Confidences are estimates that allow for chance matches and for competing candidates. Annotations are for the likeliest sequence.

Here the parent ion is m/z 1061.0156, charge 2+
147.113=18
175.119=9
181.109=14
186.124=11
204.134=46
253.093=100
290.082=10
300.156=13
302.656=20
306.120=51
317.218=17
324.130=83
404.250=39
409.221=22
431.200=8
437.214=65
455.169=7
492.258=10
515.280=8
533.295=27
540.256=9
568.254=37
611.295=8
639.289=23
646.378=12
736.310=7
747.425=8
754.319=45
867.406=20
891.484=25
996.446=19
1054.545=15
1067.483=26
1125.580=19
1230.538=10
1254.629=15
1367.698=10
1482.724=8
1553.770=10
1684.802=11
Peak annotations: 253.093 is b2, 324.130 is b3, 437.214 is b4, 306.120 is b3-H2O, 204.134 is y2, 754.319 is b7, 404.250 is y4, 568.254 is b5, 533.295 is y5, 1067.483 is b10, 891.484 is y9, 639.289 is b6, 409.221 is a4, 867.406 is b8, 1125.580 is y11, 996.446 is b9, 147.113 is y1, 317.218 is y3, 1054.545 is y10, 1254.629 is y12, 300.156 is internal DAL, 646.378 is y6, 186.124 is y2-H2O, 1684.802 is y16, 1230.538 is b11, 1367.698 is y13, 1553.770 is y15, 1482.724 is y14, 515.280 is y5-H2O, 611.295 is a6, 747.425 is y7, 736.310 is b7-H2O
Sequence: HDALMADIEAYGSTIESLGK [99%]
Mods: none | Calculated monoisotopic mass: 2120.0096 Da | Matched intensity: 90% | Cleavages seen: 17 of 19 | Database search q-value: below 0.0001 | Precursor neutral mass: 2120.017 Da | Residues whose order the peaks leave open: H1-D2, G12-S13

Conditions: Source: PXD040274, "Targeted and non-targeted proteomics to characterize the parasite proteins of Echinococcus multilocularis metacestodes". The sample was sourced from Echinococcus multilocularis. Recorded for this sample: material: metacestode vesicle tissue; method: nanoLC C18, Q Exactive, data-dependent label-free. Protein digestion was performed with trypsin. Peptide fragmentation: HCD.